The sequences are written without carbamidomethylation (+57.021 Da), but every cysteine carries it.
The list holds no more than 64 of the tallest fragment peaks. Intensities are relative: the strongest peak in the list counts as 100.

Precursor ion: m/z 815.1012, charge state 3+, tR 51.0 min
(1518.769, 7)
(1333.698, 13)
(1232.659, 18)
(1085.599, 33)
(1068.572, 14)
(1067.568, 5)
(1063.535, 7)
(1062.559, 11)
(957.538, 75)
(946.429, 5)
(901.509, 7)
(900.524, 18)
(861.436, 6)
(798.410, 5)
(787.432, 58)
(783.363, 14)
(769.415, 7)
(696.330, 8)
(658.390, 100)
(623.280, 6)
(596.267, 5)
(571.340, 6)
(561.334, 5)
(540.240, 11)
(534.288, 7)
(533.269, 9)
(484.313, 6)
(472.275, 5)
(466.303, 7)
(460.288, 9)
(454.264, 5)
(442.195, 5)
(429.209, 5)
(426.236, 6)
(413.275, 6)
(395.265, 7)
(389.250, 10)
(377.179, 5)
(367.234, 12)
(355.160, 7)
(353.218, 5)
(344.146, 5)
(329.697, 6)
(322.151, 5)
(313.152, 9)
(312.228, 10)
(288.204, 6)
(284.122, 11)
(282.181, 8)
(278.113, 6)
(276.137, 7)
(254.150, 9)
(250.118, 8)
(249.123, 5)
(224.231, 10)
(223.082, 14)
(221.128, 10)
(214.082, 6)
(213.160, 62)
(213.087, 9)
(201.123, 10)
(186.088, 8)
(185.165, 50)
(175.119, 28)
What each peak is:
y6: 658.390
y9: 957.538
b2: 213.160
y7: 787.432
a2: 185.165
y10: 1085.599
y1: 175.119
y8: 900.524
y11: 1232.659
y10-NH3: 1068.572
y12: 1333.698
internal-PDA: 284.122
internal-PDAAGQ: 540.240
b3: 312.228
y3: 389.250
internal-VT: 201.123
internal-TF-CO: 221.128
y4: 460.288
internal-PD: 213.087
internal-GQ: 186.088
internal-FQ: 276.137
b5-H2O: 466.303
b4-H2O: 395.265
internal-PDAA: 355.160
y7-H2O: 769.415
y2: 288.204
b6: 571.340
y6²⁺: 329.697
b4: 413.275
b5: 484.313
internal-TF: 249.123
y5: 561.334
Candidate sequences: {"IVVTASPDAAGQTFQGIEPTATIR": "85%", "IVVTASPDAAGQTFQGIEPTATLR": "15%"}
These differ only by I and L, which have the same mass.
Molecular formula: C107H175N29O36
Monoisotopic mass: 2442.2755 Da
Matched intensity: 73%
Precursor neutral mass: 2442.282 Da
Stretches of unproven order: I1-V2, P7-Q12
Probable co-eluting peptide: NYGAGIDDRLTGLHETAPWNEYSYGVSDR (4+, m/z 814.88): b2 278.113, y3 377.179, y5 533.269, y6 696.330, y7 783.363, y8 946.429

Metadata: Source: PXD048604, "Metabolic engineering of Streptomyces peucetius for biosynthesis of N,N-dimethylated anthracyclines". The sample is from Streptomyces peucetius subsp. caesius. Proteolysis was carried out with trypsin. Peptides were fragmented with HCD and the spectra were recorded on Q Exactive HF.